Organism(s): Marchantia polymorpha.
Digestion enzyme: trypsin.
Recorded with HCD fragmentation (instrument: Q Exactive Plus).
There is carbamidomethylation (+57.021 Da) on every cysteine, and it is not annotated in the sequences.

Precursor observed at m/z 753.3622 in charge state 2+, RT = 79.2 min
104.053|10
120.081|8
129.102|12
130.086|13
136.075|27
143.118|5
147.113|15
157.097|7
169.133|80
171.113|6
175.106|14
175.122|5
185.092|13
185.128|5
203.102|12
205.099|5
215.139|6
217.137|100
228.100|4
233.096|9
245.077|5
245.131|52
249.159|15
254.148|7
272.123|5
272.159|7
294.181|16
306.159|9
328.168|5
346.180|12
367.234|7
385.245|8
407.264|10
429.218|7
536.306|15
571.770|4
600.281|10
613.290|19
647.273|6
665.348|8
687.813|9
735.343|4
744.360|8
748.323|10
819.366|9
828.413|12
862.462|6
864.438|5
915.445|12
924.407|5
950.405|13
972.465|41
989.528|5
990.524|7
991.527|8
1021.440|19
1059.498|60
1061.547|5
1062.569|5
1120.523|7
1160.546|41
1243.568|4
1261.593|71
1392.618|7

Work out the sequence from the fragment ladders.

Precursor m/z 753.3622, charge 2+, neutral mass 1504.710 Da.

For the y series, read from the C-terminus and start from water plus a proton (19.018):
y1 147.113: +128.095 = K
y2 294.181: +147.068 = F
y3 407.264: +113.083 = L/I
y4 536.306: +129.042 = E
y5 665.348: +129.042 = E
y6 828.413: +163.065 = Y
y7 915.445: +87.032 = S
y8 972.465: +57.020 = G
y9 1059.498: +87.033 = S
y10 1160.546: +101.048 = T
y11 1261.593: +101.047 = T
Interval from the last y ion to the full peptide (MH+): 244.12 = a gap that fits F + P, or L/I + M (order open)

For the b series, read from the N-terminus and start from a proton (1.007):
b2 245.131: +244.124 = a gap that fits F + P, or L/I + M (order open)
b3 346.180: +101.049 = T

That gives <gap 244.124>TTSGSYEELFK; these steps do not settle the rest. L stands for leucine or isoleucine, which have the same mass.

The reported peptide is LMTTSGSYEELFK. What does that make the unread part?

244.124 Da is LM, whose residues add up to 244.125.
Its calculated mass is 1504.712 Da, and the precursor gives 1504.710.

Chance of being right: 99%
Interpreted peaks: a2 (217.137); y11 (1261.593); y9 (1059.498); b2 (245.131); y10 (1160.546); y8 (972.465); imm. Y (136.075); y2 (294.181); y1 (147.113); y4 (536.306); TT-CO internal (175.106); y1-NH3 (130.086); TT-H2O internal (185.092); y6 (828.413); TT internal (203.102); y1-H2O (129.102); b3 (346.180); y7 (915.445); y3 (407.264); imm. M (104.053); y12-H2O++ (687.813); MT internal (233.096); y5 (665.348); imm. F (120.081); p-H2O++ (744.360); b4-H2O (429.218); b3-H2O (328.168); MT-CO internal (205.099); y10-H2O++ (571.770)